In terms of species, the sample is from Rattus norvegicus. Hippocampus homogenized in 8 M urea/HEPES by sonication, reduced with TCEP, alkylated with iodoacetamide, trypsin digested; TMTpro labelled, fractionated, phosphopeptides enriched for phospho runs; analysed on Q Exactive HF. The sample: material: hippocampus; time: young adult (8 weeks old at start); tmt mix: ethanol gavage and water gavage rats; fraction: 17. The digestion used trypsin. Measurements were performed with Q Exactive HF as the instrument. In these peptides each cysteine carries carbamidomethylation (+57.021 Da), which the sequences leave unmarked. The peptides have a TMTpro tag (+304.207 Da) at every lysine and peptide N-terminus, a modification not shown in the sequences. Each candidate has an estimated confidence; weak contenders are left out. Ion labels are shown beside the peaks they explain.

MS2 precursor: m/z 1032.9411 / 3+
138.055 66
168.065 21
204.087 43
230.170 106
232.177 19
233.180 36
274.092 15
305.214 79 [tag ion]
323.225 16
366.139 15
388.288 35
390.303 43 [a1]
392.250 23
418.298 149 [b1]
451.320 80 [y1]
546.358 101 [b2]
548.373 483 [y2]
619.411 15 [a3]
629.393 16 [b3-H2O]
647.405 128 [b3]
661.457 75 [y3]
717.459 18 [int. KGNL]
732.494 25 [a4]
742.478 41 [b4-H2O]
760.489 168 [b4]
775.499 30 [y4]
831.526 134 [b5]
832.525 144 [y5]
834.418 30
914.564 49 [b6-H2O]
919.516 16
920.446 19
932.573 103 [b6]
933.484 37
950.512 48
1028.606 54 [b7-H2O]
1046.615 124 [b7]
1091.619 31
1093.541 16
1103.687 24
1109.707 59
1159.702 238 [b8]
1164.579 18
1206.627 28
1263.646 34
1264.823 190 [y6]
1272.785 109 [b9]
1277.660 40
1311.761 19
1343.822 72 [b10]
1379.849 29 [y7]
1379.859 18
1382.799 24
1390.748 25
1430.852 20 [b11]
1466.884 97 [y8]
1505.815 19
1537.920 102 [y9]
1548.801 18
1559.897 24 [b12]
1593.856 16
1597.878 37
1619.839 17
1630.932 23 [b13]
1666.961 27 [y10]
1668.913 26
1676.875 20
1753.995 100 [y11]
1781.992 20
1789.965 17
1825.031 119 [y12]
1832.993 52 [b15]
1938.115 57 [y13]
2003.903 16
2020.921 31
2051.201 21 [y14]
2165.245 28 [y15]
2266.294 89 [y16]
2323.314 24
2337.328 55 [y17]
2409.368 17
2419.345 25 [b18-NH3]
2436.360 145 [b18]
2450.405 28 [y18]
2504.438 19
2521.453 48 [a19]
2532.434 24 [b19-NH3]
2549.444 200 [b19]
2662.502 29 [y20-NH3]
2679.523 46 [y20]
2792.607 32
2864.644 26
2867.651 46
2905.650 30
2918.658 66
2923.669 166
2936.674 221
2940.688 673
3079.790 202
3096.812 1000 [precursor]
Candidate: LQTLATNLLASEASDKGNLPK, probability 99%
Chemical formula: C118[13C]21H237N29[15N]6O42; Calculated mass: 3095.8012 Da; Precursor mass error: +0.1 ppm; Bonds covered: 20 of 20; From protein: WD repeat-containing protein 7 (Wdr7, Q9ERH3); Protein positions: 648-668